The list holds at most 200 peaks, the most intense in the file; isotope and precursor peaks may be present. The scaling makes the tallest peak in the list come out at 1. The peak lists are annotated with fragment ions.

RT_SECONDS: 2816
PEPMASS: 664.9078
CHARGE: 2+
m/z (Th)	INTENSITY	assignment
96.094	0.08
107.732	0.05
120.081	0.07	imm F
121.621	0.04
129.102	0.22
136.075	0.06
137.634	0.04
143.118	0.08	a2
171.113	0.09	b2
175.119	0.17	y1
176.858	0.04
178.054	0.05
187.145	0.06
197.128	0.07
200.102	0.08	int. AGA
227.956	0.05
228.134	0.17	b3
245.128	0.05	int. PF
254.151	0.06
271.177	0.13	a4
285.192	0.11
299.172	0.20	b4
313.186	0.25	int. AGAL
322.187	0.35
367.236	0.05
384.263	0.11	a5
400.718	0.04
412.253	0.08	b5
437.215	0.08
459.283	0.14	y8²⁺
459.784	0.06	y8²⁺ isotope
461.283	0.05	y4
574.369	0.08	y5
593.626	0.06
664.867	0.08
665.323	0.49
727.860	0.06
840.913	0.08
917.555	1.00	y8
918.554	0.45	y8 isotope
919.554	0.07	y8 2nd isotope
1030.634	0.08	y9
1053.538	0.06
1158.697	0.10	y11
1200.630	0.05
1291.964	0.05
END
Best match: VAGALPFVIGTKR
Match probability: 99%
Mods: none; Chemical formula: C62H105N17O15; Precursor mass error: +2.6 ppm; Matched intensity: 59%; Protein: Catalase (ASPBRDRAFT_130627, A0A1L9UD77); Position in protein: 584-596; Organism: Aspergillus brasiliensis; Observed mass: 1327.801 Da; Stretches of unproven order: V1-A2, P6-V8, G10-K12

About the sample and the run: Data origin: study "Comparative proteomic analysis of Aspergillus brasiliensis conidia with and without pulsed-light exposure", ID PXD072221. Material from Aspergillus brasiliensis CBS 101740 was analysed. The sample: strain: CBS 101740; material: conidia; treatment: pulsed light; dose: 1.24 J/cm2. Cleaved with trypsin. Instrument used: Q Exactive HF.